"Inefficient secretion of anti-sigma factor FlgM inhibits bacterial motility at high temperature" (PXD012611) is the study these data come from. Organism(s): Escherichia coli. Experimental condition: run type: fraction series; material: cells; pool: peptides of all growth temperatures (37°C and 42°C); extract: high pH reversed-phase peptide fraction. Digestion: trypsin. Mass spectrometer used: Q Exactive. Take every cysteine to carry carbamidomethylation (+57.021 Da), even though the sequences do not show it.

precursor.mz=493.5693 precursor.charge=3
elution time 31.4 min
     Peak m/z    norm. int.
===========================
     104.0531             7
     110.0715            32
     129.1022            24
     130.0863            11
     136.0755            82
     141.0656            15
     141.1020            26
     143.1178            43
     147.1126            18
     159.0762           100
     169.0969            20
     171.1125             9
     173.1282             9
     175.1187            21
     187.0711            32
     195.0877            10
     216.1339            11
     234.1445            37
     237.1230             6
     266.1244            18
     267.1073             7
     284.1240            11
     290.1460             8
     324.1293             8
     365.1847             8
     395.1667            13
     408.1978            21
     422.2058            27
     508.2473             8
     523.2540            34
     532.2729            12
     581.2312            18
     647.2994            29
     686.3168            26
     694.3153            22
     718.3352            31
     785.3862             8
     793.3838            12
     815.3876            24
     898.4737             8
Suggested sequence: DAAGHELVYTGMSK
Match probability: 0.99
Formula: C63H99N17O22S; Mass error: -0.7 ppm; Share of listed intensity explained: 66%; Bonds covered: 9 of 13; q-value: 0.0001; Protein match: Leucine--tRNA ligase (leuS, Q8XBN8); Species: Escherichia coli; Neutral mass: 1477.686 Da
Labelled peaks: y1+ = 147.11, y2+ = 234.14, y3+ = 365.18, y4+ = 422.21, y5+ = 523.25, y6+ = 686.32, y7+ = 785.39, y8+ = 898.47, b2+ = 187.07, b6+ = 581.23, b7+ = 694.32, b8+ = 793.38, y1-H2O+ = 129.10, y1-NH3+ = 130.09, y2-H2O+ = 216.13, a2+ = 159.08, int. GH = 195.09, int. AGH = 266.12, int. HE = 267.11, int. GHE = 324.13, int. AGHE = 395.17, immonium M = 104.05, immonium H = 110.07, immonium Y = 136.08
Probable co-eluting peptide: GIPADLEDR/2 at m/z 493.25, with b2+ = 171.11, y1+ = 175.12, y2+ = 290.15, y4+ = 532.27, y5+ = 647.30, y6+ = 718.34, y7+ = 815.39